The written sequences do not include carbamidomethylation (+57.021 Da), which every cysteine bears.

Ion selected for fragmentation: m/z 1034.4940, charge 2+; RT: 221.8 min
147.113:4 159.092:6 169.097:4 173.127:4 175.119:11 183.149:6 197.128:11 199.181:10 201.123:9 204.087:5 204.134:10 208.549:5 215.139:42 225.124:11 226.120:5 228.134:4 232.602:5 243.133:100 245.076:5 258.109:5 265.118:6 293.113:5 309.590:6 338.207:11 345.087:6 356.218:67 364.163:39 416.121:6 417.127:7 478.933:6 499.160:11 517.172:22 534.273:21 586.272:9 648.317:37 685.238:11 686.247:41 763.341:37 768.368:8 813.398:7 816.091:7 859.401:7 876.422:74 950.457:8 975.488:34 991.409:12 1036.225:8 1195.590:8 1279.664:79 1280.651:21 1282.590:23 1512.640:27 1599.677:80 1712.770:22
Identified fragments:
147.11 y1 +K
204.13 y2 +G
364.16 y3 +C
534.27 y5 +GL
648.32 y6 +N
763.34 y7 +D
876.42 y8 +L
975.49 y9 +V
1282.59 y11 +CF
1512.64 y13 +DD
1599.68 y14 +S
1712.77 y15 +I
243.13 b2 +EL
356.22 b3 +L
859.40 y8-NH3
225.12 b2-H2O
338.21 b3-H2O
768.37 b7-H2O
215.14 a2
173.13 int(IS-CO)
201.12 int(IS)
Potential peptides:
1) ELLISDDCFVLDNGLCGK 0.99
Molecular formula: C88H142N22O31S2; Error: +3.9 ppm; Backbone bonds with an ion: 13 of 17; Observed mass: 2066.973 Da; Order taken from the database: E1-L2, C8-F9, G14-L15

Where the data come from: The sample was prepared from Homo sapiens. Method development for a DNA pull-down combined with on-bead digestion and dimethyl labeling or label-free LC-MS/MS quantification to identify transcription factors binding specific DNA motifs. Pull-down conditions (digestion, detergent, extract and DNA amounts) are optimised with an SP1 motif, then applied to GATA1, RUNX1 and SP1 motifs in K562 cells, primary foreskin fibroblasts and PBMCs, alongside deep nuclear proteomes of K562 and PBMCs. Experimental condition: material: peripheral blood mononuclear cell nuclear extract; treatment: none (nuclear proteome); extract: nuclear extract, FASP digest; method: label-free, UPS2 spike-in. Frag. method: HCD.